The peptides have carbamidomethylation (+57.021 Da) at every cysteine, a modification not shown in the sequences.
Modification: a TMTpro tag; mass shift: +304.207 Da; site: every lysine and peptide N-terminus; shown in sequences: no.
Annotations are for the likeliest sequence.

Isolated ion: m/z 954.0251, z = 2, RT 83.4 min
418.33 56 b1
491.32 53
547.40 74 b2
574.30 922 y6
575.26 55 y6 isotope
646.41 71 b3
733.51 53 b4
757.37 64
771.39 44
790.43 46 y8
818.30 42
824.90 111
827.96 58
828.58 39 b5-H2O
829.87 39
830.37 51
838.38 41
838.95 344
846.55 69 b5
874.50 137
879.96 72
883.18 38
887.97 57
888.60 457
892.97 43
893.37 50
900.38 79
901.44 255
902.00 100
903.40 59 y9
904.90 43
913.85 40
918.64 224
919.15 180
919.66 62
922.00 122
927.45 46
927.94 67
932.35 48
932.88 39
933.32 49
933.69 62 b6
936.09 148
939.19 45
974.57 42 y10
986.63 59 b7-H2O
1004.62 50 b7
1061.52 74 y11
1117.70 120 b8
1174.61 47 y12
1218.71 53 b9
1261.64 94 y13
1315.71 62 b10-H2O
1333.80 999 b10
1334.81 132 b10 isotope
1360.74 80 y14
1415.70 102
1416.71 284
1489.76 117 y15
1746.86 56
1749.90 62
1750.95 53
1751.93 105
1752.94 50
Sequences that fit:
1) IEVSLSAITDPSTGGR	near certain
PTMs: only the fixed ones
Calculated mass: 1906.0332 Da
Mass error: +1.3 ppm
Explained intensity: 46%
Organism: Streptomyces formicae
Measured neutral mass: 1906.036 Da
Order not shown by the fragments: P11-R16

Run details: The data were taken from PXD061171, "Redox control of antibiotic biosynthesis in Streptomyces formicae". In terms of species, the sample is from Streptomyces formicae. Experimental condition: material: whole-cell biomass; medium: SFM agar; time: 5 days growth. Cleavage enzyme: trypsin. Mass spectrometer Orbitrap Eclipse, fragmentation CID. Fragments were measured at unit resolution, so match them within 0.5 m/z.